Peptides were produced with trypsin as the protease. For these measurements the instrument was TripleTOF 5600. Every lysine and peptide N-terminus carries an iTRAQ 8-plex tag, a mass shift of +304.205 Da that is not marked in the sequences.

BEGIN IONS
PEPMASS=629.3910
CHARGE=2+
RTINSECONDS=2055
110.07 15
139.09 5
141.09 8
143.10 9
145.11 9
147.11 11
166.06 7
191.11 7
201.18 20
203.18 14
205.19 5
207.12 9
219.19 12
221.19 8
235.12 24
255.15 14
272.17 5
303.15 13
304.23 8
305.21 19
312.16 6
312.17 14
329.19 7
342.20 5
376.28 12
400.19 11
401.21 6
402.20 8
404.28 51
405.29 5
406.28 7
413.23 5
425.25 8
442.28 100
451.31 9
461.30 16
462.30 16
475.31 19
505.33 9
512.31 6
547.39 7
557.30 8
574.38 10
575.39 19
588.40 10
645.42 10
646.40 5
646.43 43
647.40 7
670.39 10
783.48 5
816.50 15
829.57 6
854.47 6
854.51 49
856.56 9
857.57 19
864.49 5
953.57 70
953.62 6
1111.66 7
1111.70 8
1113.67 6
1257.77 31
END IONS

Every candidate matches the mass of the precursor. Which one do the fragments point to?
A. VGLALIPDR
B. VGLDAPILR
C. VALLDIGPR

Which one? C, VALLDIGPR.

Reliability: almost certain
Labelled peaks: y2-17 255.15 | y2 272.17 | tag ion 305.21 | y3-17 312.17 | y3 329.19 | LLD internal 342.20 | a1 376.28 | b1 404.28 | ALLD internal 413.23 | y4-17 425.25 | y4 442.28 | b2 475.31 | y5 557.30 | b3 588.40 | y6 670.39 | y7 783.48 | b5 816.50 | y8 854.51 | prec 1257.77